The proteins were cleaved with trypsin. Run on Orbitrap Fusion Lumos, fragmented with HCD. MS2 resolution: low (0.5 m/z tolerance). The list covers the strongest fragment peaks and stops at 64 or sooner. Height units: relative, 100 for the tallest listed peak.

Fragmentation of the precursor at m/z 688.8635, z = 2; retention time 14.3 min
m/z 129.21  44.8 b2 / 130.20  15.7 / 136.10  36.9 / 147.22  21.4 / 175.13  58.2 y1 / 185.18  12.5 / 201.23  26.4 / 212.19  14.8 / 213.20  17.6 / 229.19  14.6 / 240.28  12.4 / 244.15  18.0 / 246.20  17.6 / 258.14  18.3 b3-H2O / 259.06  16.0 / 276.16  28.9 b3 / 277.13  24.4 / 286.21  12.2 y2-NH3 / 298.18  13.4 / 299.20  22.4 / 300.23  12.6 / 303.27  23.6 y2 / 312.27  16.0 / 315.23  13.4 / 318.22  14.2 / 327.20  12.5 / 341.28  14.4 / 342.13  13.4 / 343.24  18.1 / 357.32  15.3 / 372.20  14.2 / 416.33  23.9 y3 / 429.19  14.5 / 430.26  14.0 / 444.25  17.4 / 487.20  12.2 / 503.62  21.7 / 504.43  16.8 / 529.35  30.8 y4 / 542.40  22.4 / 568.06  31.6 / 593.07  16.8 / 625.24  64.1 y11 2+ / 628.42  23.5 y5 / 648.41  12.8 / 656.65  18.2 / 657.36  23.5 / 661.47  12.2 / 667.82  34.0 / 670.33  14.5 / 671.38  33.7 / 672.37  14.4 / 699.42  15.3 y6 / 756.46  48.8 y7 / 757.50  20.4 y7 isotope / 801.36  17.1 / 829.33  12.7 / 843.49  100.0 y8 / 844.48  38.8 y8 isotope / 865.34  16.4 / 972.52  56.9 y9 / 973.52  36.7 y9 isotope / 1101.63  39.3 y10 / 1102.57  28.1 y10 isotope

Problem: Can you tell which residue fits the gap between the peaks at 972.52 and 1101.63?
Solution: A difference of 129.11 is observed; it matches glutamate (E), residue mass 129.04.

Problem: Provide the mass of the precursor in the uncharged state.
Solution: By the relation M = (m/z − 1.00728) × 2, M is 1375.712 Da.

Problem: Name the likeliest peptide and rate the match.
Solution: GAM(+15.99)EESGAVLIKR
Reliability: high

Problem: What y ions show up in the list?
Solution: y1, y2, y3, y4, y5, y6, y7, y8, y9, y10 and y11.

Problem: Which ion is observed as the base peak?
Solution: The m/z 843.49 peak is y8, meaning the last 8 residues (SGAVLIKR), charge 1+.

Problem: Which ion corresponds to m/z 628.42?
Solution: You are looking at y5 at m/z 628.42, which corresponds to the last 5 residues (VLIKR), charge 1+.

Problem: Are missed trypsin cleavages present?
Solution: Cleavage did not occur after K12; the total is 1.